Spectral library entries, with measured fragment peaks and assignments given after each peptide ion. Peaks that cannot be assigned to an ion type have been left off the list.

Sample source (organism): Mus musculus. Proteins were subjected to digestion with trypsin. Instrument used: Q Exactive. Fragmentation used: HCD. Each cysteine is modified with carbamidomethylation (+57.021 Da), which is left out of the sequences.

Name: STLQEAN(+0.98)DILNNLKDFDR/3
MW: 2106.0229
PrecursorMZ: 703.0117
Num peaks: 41
161.091 21 a2+
171.076 35 b2-H2O+
175.118 100 y1+
187.144 22 int TL-CO
189.086 42 b2+
197.128 13 int TL-H2O
201.123 19 int DI-CO
215.138 19 int TL
229.117 11 int DI
231.061 12 int N(+0.98)D
242.149 51 int LQ
258.108 21 int QE
284.160 47 b3-H2O+
302.098 28 int AN(+0.98)D
329.145 12 int QEA
344.144 12 int N(+0.98)DI
371.191 11 int LQE
437.214 56 y3+
511.257 20 y8++
552.240 39 y4+
567.796 33 y9++
624.339 28 y10++
680.333 48 y5+
681.852 39 y11++
730.850 16 y12-NH3++
739.365 57 y12++
774.886 45 y13++
793.421 22 y6+
830.399 22 y14-H2O++
839.405 27 y14++
894.428 20 y15-H2O++
894.921 36 y15-NH3++
903.428 16 y15++
907.463 45 y7+
1004.476 25 y8-NH3+
1021.504 61 y8+
1117.567 14 y9-NH3+
1134.590 48 y9+
1247.673 28 y10+
1477.722 17 y12+
1659.807 10 y14-H2O+
Confidence in the match: high